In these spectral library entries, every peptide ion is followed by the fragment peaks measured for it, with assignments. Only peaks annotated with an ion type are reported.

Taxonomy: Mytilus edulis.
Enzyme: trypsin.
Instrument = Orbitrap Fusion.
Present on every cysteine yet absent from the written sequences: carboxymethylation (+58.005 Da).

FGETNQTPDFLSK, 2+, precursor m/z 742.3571
129.103 8 y1-18
147.114 17 y1
177.104 9 a2
205.098 41 b2
213.087 11 int PD
231.100 11 int ET
234.145 39 y2
243.111 13 int NQ
334.141 27 b3
347.231 27 y3
494.298 27 y4
531.218 13 b5-18
549.232 11 b5
609.330 11 y5
706.380 100 y6
807.429 89 y7
918.465 35 y8-17
935.476 14 y8
1049.533 34 y9
1150.578 21 y10
Confidence: 99%

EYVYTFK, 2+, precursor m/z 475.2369
102.055 9 a1
120.081 19 imm. F
129.102 30 y1-18
130.087 12 y1-17
136.076 100 imm. Y
147.113 62 y1
265.119 57 a2
276.170 13 y2-18
293.116 12 b2
294.182 73 y2
395.231 71 y3
540.288 30 y4-18
558.295 96 y4
657.364 42 y5
Confidence: 95%

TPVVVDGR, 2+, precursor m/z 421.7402
158.093 8 y1-17
169.134 45 int PV-28
171.113 29 a2
171.150 15 int VV-28
175.120 14 y1
197.129 26 int PV
199.108 14 b2
199.144 6 int VV
232.141 85 y2
280.165 7 b3-18
296.200 6 int PVV
298.177 17 b3
347.168 11 y3
371.216 9 y7^2+
446.238 42 y4
545.308 100 y5
644.376 65 y6
741.427 8 y7
Confidence: 99%

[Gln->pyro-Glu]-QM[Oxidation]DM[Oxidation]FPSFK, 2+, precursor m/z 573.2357
120.081 14 imm. F
129.103 17 y1-18
147.113 20 y1
195.078 31 b2-64
259.077 29 b2
294.181 21 y2
374.105 78 b3
381.214 31 y3
478.269 100 y4
521.140 63 b4
625.338 44 y5
Confidence: 99%